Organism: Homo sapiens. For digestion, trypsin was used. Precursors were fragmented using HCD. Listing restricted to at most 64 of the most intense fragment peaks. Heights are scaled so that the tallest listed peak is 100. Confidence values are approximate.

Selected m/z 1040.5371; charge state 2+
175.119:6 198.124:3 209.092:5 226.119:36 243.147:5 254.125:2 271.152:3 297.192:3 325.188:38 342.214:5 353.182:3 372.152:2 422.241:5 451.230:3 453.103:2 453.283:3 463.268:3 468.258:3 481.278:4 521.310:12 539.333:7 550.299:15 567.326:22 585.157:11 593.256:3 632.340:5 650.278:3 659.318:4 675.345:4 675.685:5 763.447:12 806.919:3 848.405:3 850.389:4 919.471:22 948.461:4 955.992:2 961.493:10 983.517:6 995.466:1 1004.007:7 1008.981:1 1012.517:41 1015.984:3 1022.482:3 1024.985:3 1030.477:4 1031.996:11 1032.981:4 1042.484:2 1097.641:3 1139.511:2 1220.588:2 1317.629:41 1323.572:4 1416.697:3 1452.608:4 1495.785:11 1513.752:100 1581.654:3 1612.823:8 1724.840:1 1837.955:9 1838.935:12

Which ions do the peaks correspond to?
y1 +R at 175.119; y5 at 632.340; y7 +SE at 848.405; y8 +I at 961.493; y11 +GSD at 1220.588; y12 +P at 1317.629; y12 2+ at 659.318; y13 +V at 1416.697; y14 +P at 1513.752; y15 +V at 1612.823; y15 2+ at 806.919; y17 2+ +PQ at 919.471; y18 2+ +K at 983.517; b2 +NK at 243.147; b4 +PQ at 468.258; b5 +V at 567.326; b7 +PV at 763.447; b2-NH3 at 226.119; b4-NH3 at 451.230; b5-NH3 at 550.299; a5 at 539.333; int(PQV) at 325.188; int(PQVP) at 422.241; int(KPQV) at 453.283; int(PQVPV) at 521.310

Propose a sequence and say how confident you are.
NKPQVPVPGSDISETQVER
Probability: 0.99